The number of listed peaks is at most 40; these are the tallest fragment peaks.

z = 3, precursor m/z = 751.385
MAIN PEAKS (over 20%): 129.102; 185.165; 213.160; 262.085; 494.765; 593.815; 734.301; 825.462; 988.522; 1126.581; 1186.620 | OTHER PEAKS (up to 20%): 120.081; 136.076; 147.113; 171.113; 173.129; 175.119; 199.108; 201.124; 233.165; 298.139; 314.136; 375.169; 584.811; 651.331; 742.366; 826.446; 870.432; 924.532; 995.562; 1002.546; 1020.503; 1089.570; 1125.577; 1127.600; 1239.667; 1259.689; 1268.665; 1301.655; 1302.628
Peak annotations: y(1) = 147.113; y(7) = 825.462; y(8) = 924.532; y(9) = 995.562; y(12) = 1268.665; y(17)^2+ = 870.432; y(20)^2+ = 1020.503; b(2) = 213.160; y(1)-H2O = 129.102; a(2) = 185.165; precursor^2+ = 1126.581
Proposed peptide: VLNSVEGEGVSDAAVSLNNHIK
Match confidence: 90%
Molecular formula: C95H158N28O35
Explained intensity: 29%
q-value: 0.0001
Order not shown by the fragments: V1-L2, N3-V5, E6-V10, S11-A13, S16-I21

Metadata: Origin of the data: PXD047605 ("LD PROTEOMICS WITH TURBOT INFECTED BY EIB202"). The specimen is from Scophthalmus maximus. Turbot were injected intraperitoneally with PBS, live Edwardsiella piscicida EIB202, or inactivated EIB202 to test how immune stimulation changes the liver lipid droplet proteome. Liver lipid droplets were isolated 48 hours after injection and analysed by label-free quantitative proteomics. Experimental condition: material: liver lipid droplets; time: 48 hours post-injection; treatment: PBS injection (control). The peptides result from digestion with trypsin. Spectra were acquired by HCD fragmentation; the instrument was Q Exactive HF.